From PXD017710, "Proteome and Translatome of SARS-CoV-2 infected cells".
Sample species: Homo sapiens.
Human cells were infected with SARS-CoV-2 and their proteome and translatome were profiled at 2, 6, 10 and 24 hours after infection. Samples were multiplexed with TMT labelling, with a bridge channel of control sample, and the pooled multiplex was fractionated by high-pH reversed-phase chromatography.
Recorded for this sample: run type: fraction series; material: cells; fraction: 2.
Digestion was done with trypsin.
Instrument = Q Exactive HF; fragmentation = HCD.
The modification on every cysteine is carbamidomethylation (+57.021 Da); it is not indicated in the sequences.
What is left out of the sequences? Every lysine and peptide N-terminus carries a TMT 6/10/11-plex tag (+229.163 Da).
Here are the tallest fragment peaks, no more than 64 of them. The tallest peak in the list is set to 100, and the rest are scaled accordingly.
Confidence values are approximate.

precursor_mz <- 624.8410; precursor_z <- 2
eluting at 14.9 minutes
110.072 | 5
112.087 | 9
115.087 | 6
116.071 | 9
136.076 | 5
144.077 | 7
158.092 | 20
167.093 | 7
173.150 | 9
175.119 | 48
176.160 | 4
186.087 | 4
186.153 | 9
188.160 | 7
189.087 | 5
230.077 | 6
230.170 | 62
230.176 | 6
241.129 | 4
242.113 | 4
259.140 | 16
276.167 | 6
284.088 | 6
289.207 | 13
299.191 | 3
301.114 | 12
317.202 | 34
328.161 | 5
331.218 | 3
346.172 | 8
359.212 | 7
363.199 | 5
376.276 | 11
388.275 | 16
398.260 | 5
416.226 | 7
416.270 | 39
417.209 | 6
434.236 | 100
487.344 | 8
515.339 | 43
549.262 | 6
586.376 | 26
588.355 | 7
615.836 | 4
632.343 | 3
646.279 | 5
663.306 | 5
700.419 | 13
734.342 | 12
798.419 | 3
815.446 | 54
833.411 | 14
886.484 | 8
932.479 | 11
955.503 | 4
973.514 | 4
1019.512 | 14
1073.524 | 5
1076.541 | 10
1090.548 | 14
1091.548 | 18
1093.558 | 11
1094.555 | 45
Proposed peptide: SVVANDASTR (confident)
PTMs: only the fixed ones
Mass error: +0.1 ppm
Share of listed intensity explained: 72%
Source protein: tRNA (guanine(26)-N(2))-dimethyltransferase (TRMT1, Q9NXH9)
Residues: 179-188
Measured neutral mass: 1247.667 Da
Peak annotations:
imm R-17 112.087
y_1-17 158.092
y_1 175.119
internal-AN 186.087
internal-ST 189.087
internal-ND 230.077
tag ion 230.170
y_2-17 259.140
y_2 276.167
a_1 289.207
internal-AND 301.114
b_1 317.202
y_3-17 346.172
y_3 363.199
a_2 388.275
b_2-18 398.260
y_4-18 416.226
b_2 416.270
y_8^2 417.209
y_4 434.236
a_3 487.344
b_3 515.339
y_5 549.262
b_4 586.376
p-18^2 615.836
y_6-17 646.279
y_6 663.306
b_5 700.419
y_7 734.342
b_6-17 798.419
b_6 815.446
y_8 833.411
b_7 886.484
y_9 932.479
b_8-18 955.503
b_8 973.514